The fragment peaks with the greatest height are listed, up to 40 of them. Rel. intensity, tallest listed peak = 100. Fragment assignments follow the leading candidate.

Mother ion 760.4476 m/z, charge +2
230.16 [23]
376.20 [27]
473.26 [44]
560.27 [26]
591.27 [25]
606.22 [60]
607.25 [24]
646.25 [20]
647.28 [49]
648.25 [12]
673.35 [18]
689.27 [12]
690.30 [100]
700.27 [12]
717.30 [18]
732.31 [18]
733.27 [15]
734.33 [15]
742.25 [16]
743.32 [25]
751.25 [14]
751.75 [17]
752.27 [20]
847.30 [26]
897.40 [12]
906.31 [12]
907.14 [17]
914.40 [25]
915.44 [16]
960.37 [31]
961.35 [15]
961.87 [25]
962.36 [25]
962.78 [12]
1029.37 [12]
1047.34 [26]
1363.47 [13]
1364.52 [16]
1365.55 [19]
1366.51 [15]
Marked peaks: 376.20 y1; 473.26 y2; 560.27 y3; 606.22 b3; 607.25 b3 iso1; 673.35 y4; 717.30 b4-17; 734.33 b4; 751.25 p-18^2+; 847.30 b5; 897.40 y6-17; 914.40 y6; 915.44 y6 iso1; 960.37 b6; 961.35 b6 iso1; 1047.34 b7
Peptide candidates:
1) [+229.1629]-FNDQLISPK[+229.1629] (99%)
Molecular formula: C64[13C]8H116N14[15N]2O19
Calculated monoisotopic mass: 1518.8812 Da
Mass error: -0.3 ppm
Matched intensity: 43%
Cleavages seen: 6 of 8
Measured neutral mass: 1518.881 Da
Order not shown by the fragments: F1-D3

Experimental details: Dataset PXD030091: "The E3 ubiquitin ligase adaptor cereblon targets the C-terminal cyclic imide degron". Species in the dataset: Homo sapiens and Bos taurus. Experimental condition: strain: MM.1S; material: cultured cells; extract: tryptic peptides, high-pH reversed-phase fraction; fraction: 14. Proteins were digested with trypsin. Fragment spectra were generated by CID and measured on Orbitrap Fusion Lumos. Low-resolution MS/MS; allow 0.5 m/z on fragment masses.